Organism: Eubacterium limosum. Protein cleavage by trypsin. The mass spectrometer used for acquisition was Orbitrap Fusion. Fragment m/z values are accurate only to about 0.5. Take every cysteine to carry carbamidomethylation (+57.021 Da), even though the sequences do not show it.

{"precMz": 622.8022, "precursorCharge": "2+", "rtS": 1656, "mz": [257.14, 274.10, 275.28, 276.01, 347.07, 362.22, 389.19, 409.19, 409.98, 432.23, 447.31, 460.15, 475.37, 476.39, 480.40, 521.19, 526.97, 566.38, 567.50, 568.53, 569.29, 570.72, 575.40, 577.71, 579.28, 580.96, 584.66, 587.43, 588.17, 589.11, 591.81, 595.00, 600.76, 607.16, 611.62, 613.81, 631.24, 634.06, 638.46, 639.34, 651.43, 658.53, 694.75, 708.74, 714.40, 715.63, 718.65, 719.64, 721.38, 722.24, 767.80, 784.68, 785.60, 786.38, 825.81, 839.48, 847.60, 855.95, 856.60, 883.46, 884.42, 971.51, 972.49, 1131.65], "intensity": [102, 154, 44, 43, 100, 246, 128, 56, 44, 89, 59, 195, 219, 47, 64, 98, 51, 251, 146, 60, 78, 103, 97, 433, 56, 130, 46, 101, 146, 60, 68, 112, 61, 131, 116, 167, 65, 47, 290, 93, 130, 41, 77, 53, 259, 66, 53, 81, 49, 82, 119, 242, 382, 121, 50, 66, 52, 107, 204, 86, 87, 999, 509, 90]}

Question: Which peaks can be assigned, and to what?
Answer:
| m/z | ion |
|---|---|
| 362.22 | y4 |
| 475.37 | y5 |
| 638.46 | y6 |
| 785.60 | y7 |
| 856.60 | y8 |
| 971.51 | y9 |
| 1131.65 | y10 |
| 566.38 | y10(2+) |
| 274.10 | b2 |
| 389.19 | b3 |
| 460.15 | b4 |
| 607.16 | b5 |
| 883.46 | b7 |
| 839.48 | y8-NH3 |
| 432.23 | a4 |
| 579.28 | a5 |
| 613.81 | prec-H2O(2+) |
| 476.39 | y5 13C |
| 639.34 | y6 13C |
| 972.49 | y9 13C |

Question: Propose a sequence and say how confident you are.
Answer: LCDAFYIGGTK
Match confidence: 99%

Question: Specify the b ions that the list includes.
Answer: b2, b3, b4, b5 and b7.

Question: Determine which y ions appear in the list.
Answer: y4, y5, y6, y7, y8, y9 and y10.